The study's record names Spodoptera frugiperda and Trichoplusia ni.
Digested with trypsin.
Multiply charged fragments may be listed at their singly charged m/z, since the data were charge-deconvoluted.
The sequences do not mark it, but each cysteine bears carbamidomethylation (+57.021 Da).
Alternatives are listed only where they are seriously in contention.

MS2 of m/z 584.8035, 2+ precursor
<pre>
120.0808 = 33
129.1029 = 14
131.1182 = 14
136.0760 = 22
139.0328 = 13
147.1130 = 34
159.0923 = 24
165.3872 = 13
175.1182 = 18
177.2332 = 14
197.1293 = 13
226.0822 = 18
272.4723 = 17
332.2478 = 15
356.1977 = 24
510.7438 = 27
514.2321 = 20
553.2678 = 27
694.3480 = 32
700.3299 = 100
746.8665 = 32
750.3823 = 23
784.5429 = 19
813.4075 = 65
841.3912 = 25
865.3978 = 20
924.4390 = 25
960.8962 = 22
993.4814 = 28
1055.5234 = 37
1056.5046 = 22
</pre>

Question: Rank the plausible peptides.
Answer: INQLFDQYK
Certainty: 99%

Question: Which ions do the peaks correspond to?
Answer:
immonium F	120.0808
y1-H2O+	129.1029
immonium Y	136.0760
y1+	147.1130
b3+	356.1977
y4+	553.2678
y5+	700.3299
y6+	813.4075
y7-NH3+	924.4390
y8+	1055.5234

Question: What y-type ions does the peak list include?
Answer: y1, y4, y5, y6 and y8.